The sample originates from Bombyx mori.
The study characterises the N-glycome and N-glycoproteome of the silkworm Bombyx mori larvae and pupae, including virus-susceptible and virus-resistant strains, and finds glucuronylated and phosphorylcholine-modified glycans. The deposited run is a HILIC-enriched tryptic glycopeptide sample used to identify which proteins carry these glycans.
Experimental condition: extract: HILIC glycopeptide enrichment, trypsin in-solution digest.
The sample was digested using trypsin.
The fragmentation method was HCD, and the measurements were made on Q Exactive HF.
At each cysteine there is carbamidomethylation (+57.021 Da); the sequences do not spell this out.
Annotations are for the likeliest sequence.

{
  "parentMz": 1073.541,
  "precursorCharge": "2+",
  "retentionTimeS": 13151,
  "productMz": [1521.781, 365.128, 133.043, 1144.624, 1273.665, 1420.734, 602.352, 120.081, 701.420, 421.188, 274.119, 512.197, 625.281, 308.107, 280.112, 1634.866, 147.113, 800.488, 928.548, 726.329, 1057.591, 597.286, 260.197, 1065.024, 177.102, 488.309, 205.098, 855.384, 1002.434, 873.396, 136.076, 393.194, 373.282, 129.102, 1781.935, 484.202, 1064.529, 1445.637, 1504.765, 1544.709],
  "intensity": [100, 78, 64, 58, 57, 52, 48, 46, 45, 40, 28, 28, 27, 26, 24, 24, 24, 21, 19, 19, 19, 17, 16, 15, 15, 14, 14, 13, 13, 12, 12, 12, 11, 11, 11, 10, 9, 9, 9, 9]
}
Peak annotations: imm F = 120.081 | y1-H2O = 129.102 | imm C(cam) = 133.043 | y1 = 147.113 | a2 = 177.102 | b2 = 205.098 | y2 = 260.197 | internal-FC-CO = 280.112 | internal-FC = 308.107 | b3 = 365.128 | y3 = 373.282 | internal-CFI = 421.188 | a4 = 484.202 | y4 = 488.309 | b4 = 512.197 | a5 = 597.286 | y5 = 602.352 | b5 = 625.281 | y6 = 701.420 | b6 = 726.329 | y7 = 800.488 | b7-H2O = 855.384 | b7 = 873.396 | y8 = 928.548 | b8 = 1002.434 | y9 = 1057.591 | p-H2O(2+) = 1064.529 | p-NH3(2+) = 1065.024 | y10 = 1144.624 | y11 = 1273.665 | y12 = 1420.734 | b12 = 1445.637 | y13-NH3 = 1504.765 | y13 = 1521.781 | b13 = 1544.709 | y14 = 1634.866 | y15 = 1781.935
Proposed peptide: GFCFITFESEQVVNDLLK
Probability: 99%
Runners-up: none found
Backbone bonds with an ion: 16 of 17
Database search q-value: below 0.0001